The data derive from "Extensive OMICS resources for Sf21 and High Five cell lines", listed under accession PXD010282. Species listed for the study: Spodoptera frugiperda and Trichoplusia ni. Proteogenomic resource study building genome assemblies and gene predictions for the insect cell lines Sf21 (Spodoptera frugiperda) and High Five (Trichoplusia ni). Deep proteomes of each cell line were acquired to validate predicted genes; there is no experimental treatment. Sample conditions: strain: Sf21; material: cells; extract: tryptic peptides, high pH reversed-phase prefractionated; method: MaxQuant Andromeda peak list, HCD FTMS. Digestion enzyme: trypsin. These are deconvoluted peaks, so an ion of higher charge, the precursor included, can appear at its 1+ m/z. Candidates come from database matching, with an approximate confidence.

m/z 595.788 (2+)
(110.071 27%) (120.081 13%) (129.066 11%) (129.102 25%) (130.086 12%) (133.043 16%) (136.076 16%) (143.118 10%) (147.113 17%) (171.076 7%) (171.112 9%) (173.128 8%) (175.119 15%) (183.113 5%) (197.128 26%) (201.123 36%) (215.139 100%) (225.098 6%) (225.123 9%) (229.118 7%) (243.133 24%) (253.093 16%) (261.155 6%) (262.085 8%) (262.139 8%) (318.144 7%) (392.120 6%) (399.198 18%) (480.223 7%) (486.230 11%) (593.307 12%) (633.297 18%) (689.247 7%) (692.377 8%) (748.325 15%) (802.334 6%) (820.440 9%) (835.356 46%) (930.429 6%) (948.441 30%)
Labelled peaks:
m/z 147.113: y1+ +K
m/z 262.139: y2+ +D
m/z 399.198: y3+ +H
m/z 486.230: y4+ +S
m/z 633.297: y5+ +F
m/z 748.325: y6+ +D
m/z 835.356: y7+ +S
m/z 948.441: y8+ +L
m/z 243.133: b2+ +EI
m/z 129.102: y1-H2O+
m/z 130.086: y1-NH3+
m/z 930.429: y8-H2O+
m/z 225.123: b2-H2O+
m/z 215.139: a2+
m/z 173.128: int. LS-CO
m/z 183.113: int. LS-H2O
m/z 201.123: int. LS
m/z 225.098: int. SH
m/z 253.093: int. HD
m/z 110.071: immonium H
m/z 120.081: immonium F
Possible peptides:
1. EILSDFSHDK, probability 0.99
Elemental formula: C52H79N13O19 | Theoretical neutral mass: 1189.5615 Da | Explained intensity: 70% | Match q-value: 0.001 | Neutral mass: 1189.561 Da | Order not shown by the fragments: E1-I2